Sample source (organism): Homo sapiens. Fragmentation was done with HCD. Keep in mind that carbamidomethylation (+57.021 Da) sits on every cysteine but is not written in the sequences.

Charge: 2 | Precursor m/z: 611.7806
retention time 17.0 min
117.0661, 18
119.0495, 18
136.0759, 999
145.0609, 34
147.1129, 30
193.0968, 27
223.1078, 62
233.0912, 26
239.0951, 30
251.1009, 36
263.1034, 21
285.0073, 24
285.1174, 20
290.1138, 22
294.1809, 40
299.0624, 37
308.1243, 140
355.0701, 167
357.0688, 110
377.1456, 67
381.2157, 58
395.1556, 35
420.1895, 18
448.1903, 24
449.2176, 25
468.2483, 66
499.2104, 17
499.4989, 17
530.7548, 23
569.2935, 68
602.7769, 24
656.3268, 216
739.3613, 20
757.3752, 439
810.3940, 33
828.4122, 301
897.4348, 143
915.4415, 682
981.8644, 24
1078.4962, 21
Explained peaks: a2 = 117.0661, Y immonium = 136.0759, b2 = 145.0609, y1 = 147.1129, internal YS-28 = 223.1078, internal YS-18 = 233.0912, internal YS = 251.1009, b3-18 = 290.1138, y2 = 294.1809, b3 = 308.1243, b4-18 = 377.1456, y3 = 381.2157, b4 = 395.1556, y9-18^2+ = 449.2176, y4 = 468.2483, y10-18^2+ = 530.7548, y5 = 569.2935, parent-18^2+ = 602.7769, y6 = 656.3268, y7-18 = 739.3613, y7 = 757.3752, y8-18 = 810.3940, y8 = 828.4122, y9-18 = 897.4348, y9 = 915.4415, y10 = 1078.4962
Call: SGYSATSTSSFK (near certain)
Modified residues: none
Formula: C52H79N13O21
Calculated mass: 1221.5513 Da
Intensity explained: 87%
From protein: Ceramide transfer protein (CERT1, Q9Y5P4)
Location: 141-152
Species: Homo sapiens
Measured neutral mass: 1221.547 Da